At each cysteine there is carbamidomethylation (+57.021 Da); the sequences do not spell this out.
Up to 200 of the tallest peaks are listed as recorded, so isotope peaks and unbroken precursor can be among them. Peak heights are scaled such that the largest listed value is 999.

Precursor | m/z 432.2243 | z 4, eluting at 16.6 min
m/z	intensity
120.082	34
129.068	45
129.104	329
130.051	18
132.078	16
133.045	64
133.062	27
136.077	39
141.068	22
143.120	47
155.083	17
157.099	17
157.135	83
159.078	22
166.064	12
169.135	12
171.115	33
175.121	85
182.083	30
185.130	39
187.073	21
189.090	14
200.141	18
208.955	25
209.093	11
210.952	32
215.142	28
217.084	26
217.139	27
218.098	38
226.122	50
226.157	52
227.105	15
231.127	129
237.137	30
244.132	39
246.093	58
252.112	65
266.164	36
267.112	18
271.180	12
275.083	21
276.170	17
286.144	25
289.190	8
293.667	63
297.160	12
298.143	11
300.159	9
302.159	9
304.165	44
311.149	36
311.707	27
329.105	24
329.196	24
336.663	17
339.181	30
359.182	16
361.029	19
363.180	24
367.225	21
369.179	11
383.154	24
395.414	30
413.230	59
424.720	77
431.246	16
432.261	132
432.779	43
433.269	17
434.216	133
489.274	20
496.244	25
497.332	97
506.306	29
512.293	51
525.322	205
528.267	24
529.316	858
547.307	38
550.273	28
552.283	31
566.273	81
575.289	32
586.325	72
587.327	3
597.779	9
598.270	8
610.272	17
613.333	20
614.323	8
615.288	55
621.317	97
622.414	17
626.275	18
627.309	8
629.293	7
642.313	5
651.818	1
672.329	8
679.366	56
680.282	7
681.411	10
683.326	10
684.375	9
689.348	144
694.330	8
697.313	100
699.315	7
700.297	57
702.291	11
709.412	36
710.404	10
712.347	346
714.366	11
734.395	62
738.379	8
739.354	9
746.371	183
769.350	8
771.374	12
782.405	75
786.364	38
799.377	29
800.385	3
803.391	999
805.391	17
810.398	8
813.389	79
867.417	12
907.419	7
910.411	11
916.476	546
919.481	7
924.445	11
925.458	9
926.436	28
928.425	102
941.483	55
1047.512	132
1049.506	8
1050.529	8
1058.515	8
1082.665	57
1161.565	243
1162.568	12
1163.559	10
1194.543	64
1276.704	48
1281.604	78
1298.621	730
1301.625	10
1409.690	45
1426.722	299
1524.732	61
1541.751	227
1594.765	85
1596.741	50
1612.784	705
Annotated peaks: immonium C(cam) = 133.045 | internal LG-CO = 143.120 | a2 = 157.135 | internal AD-CO = 159.078 | internal LG = 171.115 | y1 = 175.121 | b2 = 185.130 | internal AD = 187.073 | internal NM-CO = 218.098 | internal PK = 226.157 | internal DK = 244.132 | internal NM = 246.093 | internal HN = 252.112 | internal KH = 266.164 | internal GGC = 275.083 | b3 = 300.159 | internal MLG = 302.159 | y2 = 304.165 | y5-NH3(2+) = 336.663 | internal HNM = 383.154 | y4-NH3 = 512.293 | y4 = 529.316 | b5-H2O = 547.307 | b6 = 679.366 | y5 = 689.348 | y6 = 746.371 | y13(2+) = 771.374 | a7 = 782.405 | y7-NH3 = 786.364 | y7 = 803.391 | b7 = 810.398 | y8 = 916.476 | y9 = 1047.512 | y10 = 1161.565 | y10 M+1 = 1162.568 | y11-NH3 = 1281.604 | y11 = 1298.621 | y12-NH3 = 1409.690 | y12 = 1426.722 | y13-NH3 = 1524.732 | y13 = 1541.751 | y14-H2O = 1594.765 | y14 = 1612.784
Leading candidate: IADKHNMLGGCPKER (secure)
Calculated mass: 1724.8450 Da
Mass error: +13.3 ppm
Matched intensity: 61%
Bonds covered: 13 of 14
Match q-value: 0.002
From protein: Glutathione S-transferase class-mu 26 kDa isozyme (P08515)
Specificity: one end was not made by the enzyme
Residues the ladder does not order: P12-K13

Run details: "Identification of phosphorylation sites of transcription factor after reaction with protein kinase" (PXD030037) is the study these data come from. Sample organism: Malus domestica. The sample: extract: in-gel chymotrypsin digest. Digestion was done with chymotrypsin. Recorded on Q Exactive.